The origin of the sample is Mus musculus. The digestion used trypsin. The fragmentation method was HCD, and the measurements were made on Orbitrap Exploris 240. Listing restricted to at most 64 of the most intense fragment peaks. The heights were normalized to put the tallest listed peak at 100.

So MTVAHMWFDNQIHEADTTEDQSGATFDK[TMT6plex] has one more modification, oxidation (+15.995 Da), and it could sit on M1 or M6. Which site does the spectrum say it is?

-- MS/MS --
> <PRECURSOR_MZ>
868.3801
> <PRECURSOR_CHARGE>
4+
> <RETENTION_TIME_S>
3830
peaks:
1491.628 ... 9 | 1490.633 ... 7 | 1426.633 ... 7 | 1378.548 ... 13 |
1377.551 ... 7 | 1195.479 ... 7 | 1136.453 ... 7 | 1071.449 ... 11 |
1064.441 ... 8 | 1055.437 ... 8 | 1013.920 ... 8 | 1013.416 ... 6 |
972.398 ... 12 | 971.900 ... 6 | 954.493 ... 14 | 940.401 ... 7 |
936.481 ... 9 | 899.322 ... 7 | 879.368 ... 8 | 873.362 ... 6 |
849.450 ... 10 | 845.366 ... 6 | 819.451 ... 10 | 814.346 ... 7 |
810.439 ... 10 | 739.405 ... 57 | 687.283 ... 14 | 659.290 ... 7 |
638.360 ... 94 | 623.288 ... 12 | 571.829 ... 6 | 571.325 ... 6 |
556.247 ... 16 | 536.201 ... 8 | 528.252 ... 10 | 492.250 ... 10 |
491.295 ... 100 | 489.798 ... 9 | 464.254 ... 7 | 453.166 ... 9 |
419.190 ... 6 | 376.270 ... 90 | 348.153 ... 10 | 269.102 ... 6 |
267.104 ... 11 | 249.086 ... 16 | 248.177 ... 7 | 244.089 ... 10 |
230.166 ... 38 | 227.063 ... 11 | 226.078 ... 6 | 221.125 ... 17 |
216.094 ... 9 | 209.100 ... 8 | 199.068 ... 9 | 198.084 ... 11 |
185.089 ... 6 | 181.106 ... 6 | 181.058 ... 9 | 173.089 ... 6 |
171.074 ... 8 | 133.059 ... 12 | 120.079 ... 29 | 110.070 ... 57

Take b(2) at 249.086, b(3) at 348.153 and b(5) at 556.247: this evidence fits M1 and not M6. M[Oxidation]TVAHMWFDNQIHEADTTEDQSGATFDK[TMT6plex], modified at M1.

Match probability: 99%
Peak identities: 110.070: Imm-H, 120.079: Imm-F, 173.089: int(AT), 181.106: int(AH-CO), 185.089: b(2)-CH4SO, 198.084: int(QS-H2O), 209.100: int(AH), 216.094: int(QS), 230.166: tag ion, 244.089: int(DQ), 249.086: b(2), 267.104: int(HE), 269.102: int(HM), 348.153: b(3), 376.270: y(1), 419.190: b(4), 453.166: int(HEAD), 491.295: y(2), 492.250: b(5)-CH4SO, 528.252: a(5), 556.247: b(5), 623.288: b(6)-CH4SO, 638.360: y(3), 659.290: a(6), 687.283: b(6), 739.405: y(4), 810.439: y(5), 814.346: b(13)²⁺, 845.366: a(7), 849.450: y(6)-H2O, 873.362: b(7), 936.481: y(7)-H2O, 954.493: y(7), 971.900: b(16)²⁺, 972.398: b(16)²⁺+i, 1013.416: b(17)-H2O²⁺, 1013.920: b(17)-H2O²⁺+i, 1064.441: b(18)-NH3²⁺, 1071.449: b(9)-CH4SO, 1377.551: b(11), 1426.633: b(12)-CH4SO, 1490.633: b(12), 1491.628: b(12)+i